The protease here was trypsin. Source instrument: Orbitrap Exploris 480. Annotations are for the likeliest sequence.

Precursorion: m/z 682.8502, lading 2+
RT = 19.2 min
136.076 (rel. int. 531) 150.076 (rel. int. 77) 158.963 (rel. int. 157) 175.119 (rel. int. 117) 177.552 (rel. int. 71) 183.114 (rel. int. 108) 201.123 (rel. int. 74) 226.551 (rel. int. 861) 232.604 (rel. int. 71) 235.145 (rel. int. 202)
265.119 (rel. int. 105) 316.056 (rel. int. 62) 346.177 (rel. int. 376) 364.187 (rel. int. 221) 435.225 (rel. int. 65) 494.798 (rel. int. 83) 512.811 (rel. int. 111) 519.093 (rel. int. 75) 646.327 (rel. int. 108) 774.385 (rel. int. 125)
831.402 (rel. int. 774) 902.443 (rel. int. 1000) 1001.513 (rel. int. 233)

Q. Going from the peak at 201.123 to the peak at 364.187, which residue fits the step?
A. Here the gap is 163.064, a match for tyrosine (Y) with its residue mass of 163.063.

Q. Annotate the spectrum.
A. 175.119 [y1]; 646.327 [y6]; 774.385 [y8]; 831.402 [y9]; 902.443 [y10]; 1001.513 [y11]; 201.123 [b2]; 364.187 [b3]; 183.114 [b2-H2O]; 346.177 [b3-H2O]; 265.119 [internal-TY]; 435.225 [internal-TYVA]; 136.076 [imm. Y]

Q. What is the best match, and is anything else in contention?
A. VTYVAGGASQNAAR
Certainty: 99%
Also possible: n/a